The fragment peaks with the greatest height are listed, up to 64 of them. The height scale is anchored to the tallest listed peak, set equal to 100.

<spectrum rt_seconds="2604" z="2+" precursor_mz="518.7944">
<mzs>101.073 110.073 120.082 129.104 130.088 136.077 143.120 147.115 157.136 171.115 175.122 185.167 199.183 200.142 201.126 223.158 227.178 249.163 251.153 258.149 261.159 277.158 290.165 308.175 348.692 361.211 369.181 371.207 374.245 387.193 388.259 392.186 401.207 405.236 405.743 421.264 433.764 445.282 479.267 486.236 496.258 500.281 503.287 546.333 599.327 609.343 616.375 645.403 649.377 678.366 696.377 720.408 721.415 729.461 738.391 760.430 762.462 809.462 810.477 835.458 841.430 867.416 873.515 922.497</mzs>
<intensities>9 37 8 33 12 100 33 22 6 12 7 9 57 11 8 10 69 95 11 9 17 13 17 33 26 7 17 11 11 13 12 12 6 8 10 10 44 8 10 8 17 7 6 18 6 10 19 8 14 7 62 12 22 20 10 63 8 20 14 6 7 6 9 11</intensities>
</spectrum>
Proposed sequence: YIDVTALNK (confidence 99%)
Modifications: none
Theoretical neutral mass: 1035.5601 Da
Error: +13.7 ppm
Explained intensity: 35%
Cleavages seen: 8 of 8
Order not fixed by the main ion series: none
Assigned peaks: 129.104 y1-H2O, 130.088 y1-NH3, 136.077 Y immonium, 147.115 y1, 249.163 a2, 261.159 y2, 277.158 b2, 374.245 y3, 387.193 internal-DVTA, 392.186 b3, 445.282 y4, 546.333 y5, 645.403 y6, 760.430 y7, 873.515 y8
Another precursor seems to contribute: LLLPIDHSK [z=2] - 227.178 b2, 371.207 y3, 486.236 y4, 599.327 y5, 696.377 y6, 809.462 y7

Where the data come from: Conditions of this sample: material: bacterial cells; medium: meat simulation medium; time: exponential growth phase. The peptides result from digestion with trypsin. MS/MS on Q Exactive HF-X, fragmentation by HCD.